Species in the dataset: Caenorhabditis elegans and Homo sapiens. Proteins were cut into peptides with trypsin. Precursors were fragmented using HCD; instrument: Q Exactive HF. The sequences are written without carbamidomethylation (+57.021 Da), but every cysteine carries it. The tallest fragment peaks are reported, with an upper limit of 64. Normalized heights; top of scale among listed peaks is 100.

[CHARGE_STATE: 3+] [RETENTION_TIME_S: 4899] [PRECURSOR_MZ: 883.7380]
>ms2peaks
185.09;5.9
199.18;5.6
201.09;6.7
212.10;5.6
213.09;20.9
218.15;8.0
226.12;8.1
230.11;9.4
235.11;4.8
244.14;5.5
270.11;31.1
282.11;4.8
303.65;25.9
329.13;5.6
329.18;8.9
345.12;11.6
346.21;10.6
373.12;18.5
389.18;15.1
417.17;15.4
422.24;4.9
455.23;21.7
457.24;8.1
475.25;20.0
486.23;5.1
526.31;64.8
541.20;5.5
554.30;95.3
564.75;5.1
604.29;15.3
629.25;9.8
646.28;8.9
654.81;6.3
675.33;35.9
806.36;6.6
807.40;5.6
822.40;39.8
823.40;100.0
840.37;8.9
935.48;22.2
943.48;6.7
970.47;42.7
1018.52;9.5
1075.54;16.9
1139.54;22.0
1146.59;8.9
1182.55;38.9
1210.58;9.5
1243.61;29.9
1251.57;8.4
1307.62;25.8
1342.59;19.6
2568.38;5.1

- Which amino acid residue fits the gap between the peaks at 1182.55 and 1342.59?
  The step is 160.04; cysteine (C) with carbamidomethylation has residue mass 160.03 and matches it.

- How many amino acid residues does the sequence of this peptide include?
  Residues: 24.

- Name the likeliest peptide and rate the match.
  1. RSPNVPGDFPDCPAGM[+15.9949]LFAEEQAK (99%)

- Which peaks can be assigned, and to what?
  823.40 (b8); 554.30 (b5); 526.31 (a5); 970.47 (b9); 822.40 (y7); 1182.55 (b11); 675.33 (y6); 270.11 (int(PGD)); 1307.62 (y12); 935.48 (y8); 1139.54 (y10); 455.23 (b4); 213.09 (int(PD)); 475.25 (y4); 1342.59 (b12); 373.12 (int(PDC)); 1075.54 (y10-CH4SO); 417.17 (int(PGDF)); 604.29 (y5); 389.18 (int(AGM[+15.9949]L)); 346.21 (y3); 629.25 (int(PGDFPD)); 1018.52 (y9-CH4SO); 1210.58 (y11); 329.18 (y3-NH3); 840.37 (y15^2); 226.12 (int(PAG)); 457.24 (y4-H2O); 218.15 (y2); 201.09 (int(AE)); 806.36 (b8-NH3); 185.09 (int(SP)); 329.13 (int(CPA)); 212.10 (int(PN)); 244.14 (b2)